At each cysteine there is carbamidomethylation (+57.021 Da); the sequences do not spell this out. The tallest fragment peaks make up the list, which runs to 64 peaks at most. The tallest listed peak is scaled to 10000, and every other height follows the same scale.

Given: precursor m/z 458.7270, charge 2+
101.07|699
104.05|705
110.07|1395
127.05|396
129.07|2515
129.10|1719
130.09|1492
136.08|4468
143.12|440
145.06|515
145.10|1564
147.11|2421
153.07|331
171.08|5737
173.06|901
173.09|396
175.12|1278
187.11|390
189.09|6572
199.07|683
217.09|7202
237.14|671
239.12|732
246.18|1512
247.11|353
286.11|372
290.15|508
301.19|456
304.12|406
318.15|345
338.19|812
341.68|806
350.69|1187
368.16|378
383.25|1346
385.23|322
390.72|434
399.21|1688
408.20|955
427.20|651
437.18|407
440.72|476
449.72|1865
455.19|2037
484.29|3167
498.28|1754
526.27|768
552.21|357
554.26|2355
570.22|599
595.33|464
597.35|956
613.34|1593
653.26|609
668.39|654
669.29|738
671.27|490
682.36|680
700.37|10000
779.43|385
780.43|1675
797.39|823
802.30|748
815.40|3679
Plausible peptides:
1. TDSETHVK: 99%
PTMs: none
Molecular formula: C37H61N11O16
Precursor error: +10.5 ppm
Share of listed intensity explained: 60%
Bond coverage: 7 of 7
Precursor neutral mass: 915.439 Da
Termini: one end was not made by the enzyme
Order not shown by the fragments: none
Ion assignments:
147.11 → y1
246.18 → y2
383.25 → y3
484.29 → y4
613.34 → y5
700.37 → y6
350.69 → y6(2+)
815.40 → y7
408.20 → y7(2+)
217.09 → b2
304.12 → b3
671.27 → b6
129.10 → y1-H2O
130.09 → y1-NH3
595.33 → y5-H2O
682.36 → y6-H2O
341.68 → y6-H2O(2+)
797.39 → y7-H2O
199.07 → b2-H2O
286.11 → b3-H2O
653.26 → b6-H2O
189.09 → a2
449.72 → p-H2O(2+)
237.14 → int(HV)
239.12 → int(TH)
338.19 → int(THV)
368.16 → int(ETH)
455.19 → int(SETH)
110.07 → imm. H

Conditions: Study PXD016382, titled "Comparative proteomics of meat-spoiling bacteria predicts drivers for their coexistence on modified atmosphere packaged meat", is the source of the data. Sample conditions: material: bacterial cells; medium: meat simulation medium; time: exponential growth phase. Digestion of the proteins employed trypsin. Measured on Q Exactive HF-X (HCD).